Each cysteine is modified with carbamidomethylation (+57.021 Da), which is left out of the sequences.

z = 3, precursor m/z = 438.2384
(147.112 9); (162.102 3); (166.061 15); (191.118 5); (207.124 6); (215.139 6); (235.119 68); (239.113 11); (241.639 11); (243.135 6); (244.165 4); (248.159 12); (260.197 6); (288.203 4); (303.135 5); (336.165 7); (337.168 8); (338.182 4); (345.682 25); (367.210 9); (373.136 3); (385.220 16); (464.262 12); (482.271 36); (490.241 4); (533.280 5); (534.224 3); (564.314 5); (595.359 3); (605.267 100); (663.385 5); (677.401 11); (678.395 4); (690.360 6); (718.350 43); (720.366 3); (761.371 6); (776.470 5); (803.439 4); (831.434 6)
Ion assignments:
mz,ion
605.27,b5
235.12,internal PH
718.35,b6
482.27,y4
385.22,y3
464.26,y4-H2O
248.16,y2
239.11,internal HT
241.64,y4 2+
147.11,y1
367.21,y3-H2O
336.17,internal PHT
207.12,internal PH-CO
690.36,a6
831.43,b7
533.28,b9 2+
191.12,a2
303.14,b5 2+
803.44,a7
490.24,b4
595.36,y5
ID: AFRDDLLPHTK
Confidence: 0.99
Other candidates: none
PTMs: none
Error: -0.1 ppm
Backbone bonds with an ion: 7 of 10
From protein: Thiol:disulfide interchange protein (dsbA, Q1LS92)
Organism: Cupriavidus metallidurans
Observed mass: 1311.693 Da
Stretches of unproven order: A1-D4

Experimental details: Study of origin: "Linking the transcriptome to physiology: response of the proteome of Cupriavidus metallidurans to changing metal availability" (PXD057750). The sample analysed here came from Cupriavidus metallidurans CH34. Conditions of this sample: medium: Tris-buffered mineral salt medium with sodium gluconate. Digest: trypsin. The measurements used Orbitrap Exploris 480 as the mass spectrometer and HCD for fragmentation.